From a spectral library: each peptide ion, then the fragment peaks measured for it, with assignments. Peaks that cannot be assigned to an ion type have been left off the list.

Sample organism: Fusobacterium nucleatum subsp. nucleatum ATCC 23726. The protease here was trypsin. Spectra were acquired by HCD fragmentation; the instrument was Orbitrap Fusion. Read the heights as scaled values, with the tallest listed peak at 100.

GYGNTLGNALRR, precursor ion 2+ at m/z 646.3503
136.076;43 "immonium Y"
175.119;84 "y1"
193.098;91 "a2"
221.094;47 "b2"
273.120;20 "int GNT"
278.114;16 "b3"
400.249;12 "y7 2+"
450.774;15 "y8 2+"
499.284;11 "y9-NH3 2+"
536.306;32 "y10 2+"
612.359;15 "y5-NH3"
617.837;11 "y11 2+"
637.344;28 "precursor-H2O 2+"
637.837;50 "precursor-NH3 2+"
669.381;100 "y6-NH3"
686.407;25 "y6"
782.465;45 "y7-NH3"
799.491;11 "y7"
883.513;23 "y8-NH3"
1054.576;31 "y10-NH3"
1117.577;20 "b11"
Chance of being right: 99%